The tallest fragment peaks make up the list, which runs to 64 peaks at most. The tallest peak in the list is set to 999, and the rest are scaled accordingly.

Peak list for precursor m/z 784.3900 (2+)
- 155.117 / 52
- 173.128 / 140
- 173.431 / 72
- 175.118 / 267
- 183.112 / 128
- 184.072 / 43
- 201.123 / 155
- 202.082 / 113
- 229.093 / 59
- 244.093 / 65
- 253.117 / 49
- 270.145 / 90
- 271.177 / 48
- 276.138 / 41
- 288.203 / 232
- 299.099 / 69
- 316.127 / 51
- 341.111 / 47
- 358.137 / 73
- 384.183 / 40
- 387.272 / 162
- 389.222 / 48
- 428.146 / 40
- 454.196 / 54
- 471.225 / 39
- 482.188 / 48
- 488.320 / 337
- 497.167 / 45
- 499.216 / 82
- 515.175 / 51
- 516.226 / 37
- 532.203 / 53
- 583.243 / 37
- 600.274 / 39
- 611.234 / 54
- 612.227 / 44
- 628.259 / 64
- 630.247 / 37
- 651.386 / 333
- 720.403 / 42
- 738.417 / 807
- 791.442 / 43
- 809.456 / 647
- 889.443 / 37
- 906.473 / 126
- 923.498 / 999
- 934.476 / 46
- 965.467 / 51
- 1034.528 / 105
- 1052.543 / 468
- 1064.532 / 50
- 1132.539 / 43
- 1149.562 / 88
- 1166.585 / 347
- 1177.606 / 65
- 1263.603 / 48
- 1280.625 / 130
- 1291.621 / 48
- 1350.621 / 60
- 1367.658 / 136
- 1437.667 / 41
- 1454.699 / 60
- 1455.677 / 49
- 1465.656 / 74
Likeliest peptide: LSSNNENASYTVLR [0.99]
Molecular formula: C65H106N20O25 | Mass error: +1.1 ppm | Cleavages seen: 13 of 13 | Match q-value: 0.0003 | Protein match: FAD dependent oxidoreductase (fixC, D5REM2) | Taxon: Fusobacterium nucleatum | Precursor neutral mass: 1566.765 Da
Assigned peaks:
y8: 923.50
y6: 738.42
y7: 809.46
y9: 1052.54
y10: 1166.59
y4: 488.32
y5: 651.39
y1: 175.12
y2: 288.20
y3: 387.27
b2: 201.12
a2: 173.13
y12: 1367.66
y11: 1280.63
b2-H2O: 183.11
y8-NH3: 906.47
int(SN): 202.08
y9-H2O: 1034.53
b3-H2O: 270.15
y10-NH3: 1149.56
b5-NH3: 499.22
int(NNE): 358.14
int(NE): 244.09
b6-NH3: 628.26
y12-NH3: 1350.62
y13: 1454.70
int(NN): 229.09
int(SNN): 316.13
y2-NH3: 271.18
y11-NH3: 1263.60
y7-H2O: 791.44
int(SN-H2O): 184.07
y6-H2O: 720.40
y13-NH3: 1437.67
b4-H2O: 384.18

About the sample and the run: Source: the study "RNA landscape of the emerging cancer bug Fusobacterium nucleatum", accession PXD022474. The sample analysed here came from Fusobacterium nucleatum subsp. nucleatum ATCC 23726. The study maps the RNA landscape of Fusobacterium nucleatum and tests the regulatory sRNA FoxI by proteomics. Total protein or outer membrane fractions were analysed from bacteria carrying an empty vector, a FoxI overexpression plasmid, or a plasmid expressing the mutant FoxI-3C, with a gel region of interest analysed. Recorded for this sample: strain: ATCC 23726. Digestion protease: trypsin. MS/MS on Orbitrap Fusion, fragmentation by HCD.